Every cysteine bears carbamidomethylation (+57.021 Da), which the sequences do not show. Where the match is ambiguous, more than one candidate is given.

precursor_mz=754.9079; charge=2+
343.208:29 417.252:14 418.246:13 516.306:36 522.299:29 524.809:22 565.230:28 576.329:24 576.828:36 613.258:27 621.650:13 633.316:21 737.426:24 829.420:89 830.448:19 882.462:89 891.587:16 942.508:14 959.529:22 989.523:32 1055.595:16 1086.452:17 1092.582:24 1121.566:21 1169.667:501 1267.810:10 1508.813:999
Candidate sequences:
1) [Gln->pyro-Glu]-QLDPLIGRTDELR (fairly high, 90%)
Bonds covered: 4 of 12
Taxon: Chlamydomonas reinhardtii
Precursor neutral mass: 1507.801 Da
What each peak is: 1508.813 is parent, 1169.667 is y10, 829.420 is y7-NH3, 576.828 is y10-NH3²⁺, 576.329 is y10-H2O²⁺, 1092.582 is b10, 959.529 is y8, 633.316 is y5, 1055.595 is y9-NH3, 417.252 is y3, 942.508 is y8-NH3

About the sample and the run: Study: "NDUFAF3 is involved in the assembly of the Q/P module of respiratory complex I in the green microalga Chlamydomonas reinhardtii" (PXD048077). Sampled organism(s): Chlamydomonas reinhardtii. Recorded for this sample: material: purified mitochondria; extract: immunoprecipitation eluate. Proteins were digested with trypsin. These spectra were measured on Q Exactive.